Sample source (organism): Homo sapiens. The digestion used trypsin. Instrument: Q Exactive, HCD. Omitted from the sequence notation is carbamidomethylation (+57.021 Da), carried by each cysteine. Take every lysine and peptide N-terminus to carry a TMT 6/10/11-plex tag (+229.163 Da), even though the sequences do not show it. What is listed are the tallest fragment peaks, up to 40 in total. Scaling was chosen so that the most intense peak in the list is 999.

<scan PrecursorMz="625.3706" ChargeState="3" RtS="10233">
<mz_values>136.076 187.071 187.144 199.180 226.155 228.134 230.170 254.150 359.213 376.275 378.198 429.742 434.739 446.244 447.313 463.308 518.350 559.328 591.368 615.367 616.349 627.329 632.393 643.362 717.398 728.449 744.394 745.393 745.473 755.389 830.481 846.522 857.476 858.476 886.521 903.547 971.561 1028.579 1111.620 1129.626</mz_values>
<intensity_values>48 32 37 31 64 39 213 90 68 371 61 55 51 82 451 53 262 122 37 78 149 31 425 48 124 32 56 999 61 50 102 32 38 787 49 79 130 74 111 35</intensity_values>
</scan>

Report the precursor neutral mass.
1873.090 Da. Working: subtract the proton mass 1.00728 from the m/z, then multiply by 3.

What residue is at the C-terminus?
Lysine, written K.

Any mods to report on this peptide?
Yes, the peptide carries deamidation on Q1.

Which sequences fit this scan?
Q(deam)SLGELIGTLNAAK
Confidence: high
Next best: none found

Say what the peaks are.
y(1) = 376.275; y(2) = 447.313; y(3) = 518.350; y(4) = 632.393; y(5) = 745.473; y(6) = 846.522; y(7) = 903.547; b(1) = 359.213; b(2) = 446.244; b(3) = 559.328; b(4) = 616.349; b(5) = 745.393; b(6) = 858.476; b(7) = 971.561; b(8) = 1028.579; b(9) = 1129.626; y(4)-NH3 = 615.367; y(5)-NH3 = 728.449; y(7)-NH3 = 886.521; b(9)-H2O = 1111.620; a(5) = 717.398; a(6) = 830.481; int(GE) = 187.071; int(LN) = 228.134; whole tag = 230.170

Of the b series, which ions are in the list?
b1, b2, b3, b4, b5, b6, b7, b8 and b9.

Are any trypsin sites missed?
Zero missed sites.

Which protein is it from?
Triosephosphate isomerase (TPI1, P60174), residues 20 to 33.

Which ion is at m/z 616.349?
For m/z 616.349, the assignment is b(4): the first 4 residues (QSLG), charge 1+.